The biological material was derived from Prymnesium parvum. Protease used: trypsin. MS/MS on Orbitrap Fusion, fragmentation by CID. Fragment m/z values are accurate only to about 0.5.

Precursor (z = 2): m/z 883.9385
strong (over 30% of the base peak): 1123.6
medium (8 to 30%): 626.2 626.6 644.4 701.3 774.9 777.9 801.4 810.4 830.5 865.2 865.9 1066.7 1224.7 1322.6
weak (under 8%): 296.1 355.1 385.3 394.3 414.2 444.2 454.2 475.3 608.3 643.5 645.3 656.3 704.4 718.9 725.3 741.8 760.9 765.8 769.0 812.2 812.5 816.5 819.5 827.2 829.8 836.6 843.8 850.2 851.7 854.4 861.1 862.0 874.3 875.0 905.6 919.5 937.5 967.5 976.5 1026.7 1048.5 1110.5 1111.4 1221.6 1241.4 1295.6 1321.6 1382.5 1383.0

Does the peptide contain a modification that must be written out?
No, none.

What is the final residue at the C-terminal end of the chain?
That is glutamate (E).

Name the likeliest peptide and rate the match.
LVGDSATPPVEPEKGAAE [confident]

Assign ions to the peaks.
| m/z | ion |
|---|---|
| 385.3 | b(4) |
| 475.3 | y(5) |
| 644.4 | b(7) |
| 645.3 | b(7) M+1 |
| 701.3 | y(7) |
| 777.9 | y(16)^2+ |
| 810.4 | b(17)^2+ or a(9) |
| 812.5 | y(8)-18 |
| 830.5 | y(8) |
| 919.5 | b(10)-18 |
| 937.5 | b(10) |
| 1026.7 | y(10) |
| 1048.5 | b(11)-18 |
| 1066.7 | b(11) |
| 1123.6 | y(11) |
| 1224.7 | y(12) |
| 1295.6 | y(13) |

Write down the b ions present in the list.
b4, b7, b10 and b11.